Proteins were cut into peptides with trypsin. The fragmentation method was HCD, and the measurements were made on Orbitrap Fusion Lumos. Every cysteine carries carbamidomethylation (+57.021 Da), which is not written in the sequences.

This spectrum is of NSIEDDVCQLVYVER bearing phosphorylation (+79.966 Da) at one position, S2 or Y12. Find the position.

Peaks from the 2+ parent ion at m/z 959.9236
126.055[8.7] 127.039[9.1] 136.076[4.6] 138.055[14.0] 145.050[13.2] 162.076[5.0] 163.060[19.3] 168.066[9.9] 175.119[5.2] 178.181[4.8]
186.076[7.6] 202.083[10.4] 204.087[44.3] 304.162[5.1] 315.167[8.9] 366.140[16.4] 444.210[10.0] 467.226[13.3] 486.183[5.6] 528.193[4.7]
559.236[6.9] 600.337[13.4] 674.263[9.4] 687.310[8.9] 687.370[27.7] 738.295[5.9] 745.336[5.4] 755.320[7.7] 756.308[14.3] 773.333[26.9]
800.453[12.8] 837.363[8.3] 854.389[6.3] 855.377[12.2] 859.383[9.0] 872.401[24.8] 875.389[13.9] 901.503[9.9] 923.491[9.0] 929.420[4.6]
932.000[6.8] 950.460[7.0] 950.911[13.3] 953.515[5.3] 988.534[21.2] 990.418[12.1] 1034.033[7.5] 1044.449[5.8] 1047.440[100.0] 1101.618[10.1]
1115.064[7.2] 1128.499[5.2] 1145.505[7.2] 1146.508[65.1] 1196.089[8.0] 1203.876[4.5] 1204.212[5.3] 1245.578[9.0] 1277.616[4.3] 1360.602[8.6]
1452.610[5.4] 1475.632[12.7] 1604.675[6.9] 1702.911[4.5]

The site of modification is Y12; the peptide is NSIEDDVCQLVY[Phospho]VER. The fragment evidence, b(7) at 773.333, y(8) at 1146.508 and y(11) at 1475.632, agrees with Y12 but not with S2.

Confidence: 0.99
Labelled peaks: imm Y = 136.08, y(1) = 175.12, b(2) = 202.08, y(2) = 304.16, b(3) = 315.17, b(4) = 444.21, b(5) = 559.24, b(6) = 674.26, y(5) = 745.34, b(7)-H2O = 755.32, b(7)-NH3 = 756.31, b(7) = 773.33, y(13)++ = 859.38, prec-H2O++ = 950.91, y(8)-H2O = 1128.50, y(8) = 1146.51, y(9) = 1245.58, y(10) = 1360.60, y(11) = 1475.63, y(12) = 1604.68